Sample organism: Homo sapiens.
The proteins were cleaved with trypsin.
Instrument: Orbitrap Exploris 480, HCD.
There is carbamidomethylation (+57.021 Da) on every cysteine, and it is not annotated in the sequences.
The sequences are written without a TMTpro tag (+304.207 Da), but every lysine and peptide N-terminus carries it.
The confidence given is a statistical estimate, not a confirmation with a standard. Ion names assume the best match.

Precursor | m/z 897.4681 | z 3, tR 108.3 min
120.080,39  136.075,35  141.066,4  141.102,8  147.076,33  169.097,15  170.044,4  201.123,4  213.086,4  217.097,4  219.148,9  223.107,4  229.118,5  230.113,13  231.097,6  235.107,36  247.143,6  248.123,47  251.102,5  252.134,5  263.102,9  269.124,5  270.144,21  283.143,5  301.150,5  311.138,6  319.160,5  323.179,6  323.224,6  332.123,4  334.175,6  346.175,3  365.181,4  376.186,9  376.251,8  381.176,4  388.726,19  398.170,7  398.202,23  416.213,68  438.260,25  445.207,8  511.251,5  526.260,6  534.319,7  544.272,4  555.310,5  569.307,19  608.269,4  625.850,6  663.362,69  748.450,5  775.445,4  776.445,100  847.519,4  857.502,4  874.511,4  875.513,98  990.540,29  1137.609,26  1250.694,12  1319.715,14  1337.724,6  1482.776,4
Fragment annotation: imm F at 120.080, imm Y at 136.075, int PA-CO at 141.102, y(1) at 147.076, int PA at 169.097, int LS at 201.123, int FV-CO at 219.148, int SY-CO at 223.107, int VE at 229.118, y(2)-H2O at 230.113, y(2)-NH3 at 231.097, int N[Deamidated]F-CO at 235.107, int FV at 247.143, y(2) at 248.123, int SY at 251.102, int PAT-H2O at 252.134, int N[Deamidated]F at 263.102, int PAT at 270.144, int YF-CO at 283.143, y(3)-H2O at 301.150, int YF at 311.138, y(3) at 319.160, int N[Deamidated]FL at 376.186, b(1) at 376.251, int SYF at 398.170, y(4)-H2O at 398.202, y(4) at 416.213, int FLSY at 511.251, y(5)-H2O at 526.260, b(3) at 534.319, y(5) at 544.272, b(4) at 663.362, a(5) at 748.450, b(5) at 776.445, a(6) at 847.519, b(6)-H2O at 857.502, b(6) at 875.513, b(7) at 990.540, b(8) at 1137.609, b(9) at 1250.694, b(10)-H2O at 1319.715, b(10) at 1337.724, b(11)-H2O at 1482.776
Candidates, best first:
#1 AGTELVN[Deamidated]FLSYFVELGTQPATQ	0.99
Modifications: deamidation on N7; Chemical formula: C117[13C]7H189N25[15N]2O39; Error: +0.5 ppm; Share of listed intensity explained: 85%; Backbone bonds with an ion: 14 of 21; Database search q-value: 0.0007; Order not shown by the fragments: G2-T3, Y11-T17